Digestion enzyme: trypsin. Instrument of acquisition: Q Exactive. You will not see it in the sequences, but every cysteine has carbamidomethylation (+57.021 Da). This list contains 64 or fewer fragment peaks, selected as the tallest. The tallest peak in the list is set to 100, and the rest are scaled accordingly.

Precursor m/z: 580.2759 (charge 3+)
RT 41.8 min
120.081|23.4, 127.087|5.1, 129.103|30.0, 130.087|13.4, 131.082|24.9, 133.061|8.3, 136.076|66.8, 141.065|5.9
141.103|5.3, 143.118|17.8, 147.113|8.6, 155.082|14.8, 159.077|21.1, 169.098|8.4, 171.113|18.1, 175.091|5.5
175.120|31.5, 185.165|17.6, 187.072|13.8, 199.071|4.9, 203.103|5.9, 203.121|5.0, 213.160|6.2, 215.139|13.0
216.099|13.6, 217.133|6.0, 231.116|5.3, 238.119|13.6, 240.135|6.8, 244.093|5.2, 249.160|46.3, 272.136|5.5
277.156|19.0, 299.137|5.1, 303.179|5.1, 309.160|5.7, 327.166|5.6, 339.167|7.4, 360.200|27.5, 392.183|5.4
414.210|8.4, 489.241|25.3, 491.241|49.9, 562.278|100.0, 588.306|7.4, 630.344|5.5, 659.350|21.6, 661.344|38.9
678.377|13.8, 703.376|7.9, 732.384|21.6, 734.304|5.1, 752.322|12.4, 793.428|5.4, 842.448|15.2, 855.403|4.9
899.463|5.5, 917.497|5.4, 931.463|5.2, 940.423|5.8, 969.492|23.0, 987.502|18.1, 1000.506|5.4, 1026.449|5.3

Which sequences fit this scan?
IYDSGSEPGTAVAMANR
P(correct): 0.99

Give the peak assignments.
m/z 175.120: y(1)
m/z 360.200: y(3)
m/z 491.241: y(4)
m/z 562.278: y(5)
m/z 661.344: y(6)
m/z 732.384: y(7)
m/z 987.502: y(10)
m/z 277.156: b(2)
m/z 392.183: b(3)
m/z 272.136: y(2)-NH3
m/z 969.492: y(10)-H2O
m/z 734.304: b(7)-H2O
m/z 249.160: a(2)
m/z 127.087: internal PG-CO
m/z 131.082: internal GT-CO
m/z 141.065: internal GT-H2O
m/z 143.118: internal AV-CO
m/z 155.082: internal PG
m/z 159.077: internal GT
m/z 171.113: internal AV
m/z 327.166: internal PGTA
m/z 136.076: Y immonium

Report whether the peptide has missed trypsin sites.
No missed sites.